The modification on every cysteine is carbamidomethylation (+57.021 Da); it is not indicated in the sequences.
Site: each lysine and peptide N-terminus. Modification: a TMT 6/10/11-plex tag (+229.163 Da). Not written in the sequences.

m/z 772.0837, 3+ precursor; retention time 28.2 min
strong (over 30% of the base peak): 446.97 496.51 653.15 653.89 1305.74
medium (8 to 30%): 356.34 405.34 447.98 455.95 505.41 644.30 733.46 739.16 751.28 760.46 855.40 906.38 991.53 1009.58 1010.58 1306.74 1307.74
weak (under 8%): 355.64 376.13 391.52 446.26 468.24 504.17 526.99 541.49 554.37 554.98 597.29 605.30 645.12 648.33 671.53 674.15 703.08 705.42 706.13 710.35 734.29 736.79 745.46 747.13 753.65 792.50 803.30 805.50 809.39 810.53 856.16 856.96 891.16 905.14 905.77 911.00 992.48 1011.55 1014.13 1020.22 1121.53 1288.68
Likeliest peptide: THIEVTVPTSN(deam)GDQTQK
Conf.: likely, 75%
Alternatives: THIEVTVPTSNGDQ(deam)TQK (long shot, 5%)
Positional isomers that this scan does not fully resolve.
From protein: Protein 4.1 (EPB41, P11171)
Species: Homo sapiens
Annotation, taking the likeliest candidate:
446.97: b6-H2O 2+
496.51: b7-H2O 2+
1305.74: y10
653.15: y10 2+
1009.58: b7
1306.74: y10 isotope
455.95: b6 2+
644.30: y10-H2O 2+
1010.58: b7 isotope
505.41: b7 2+
405.34: b5 2+
991.53: b7-H2O
733.46: y4
906.38: b15 2+
855.40: b14 2+
605.30: y3
705.42: b11 2+
376.13: y1
809.39: b5
710.35: b4
703.08: y11 2+
468.24: b2
753.65: y12 2+
734.29: y4 isotope

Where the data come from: The sample was prepared from Homo sapiens. Protease for the digest: trypsin. Fragmentation | CID. MS2 resolution: low (0.5 m/z tolerance).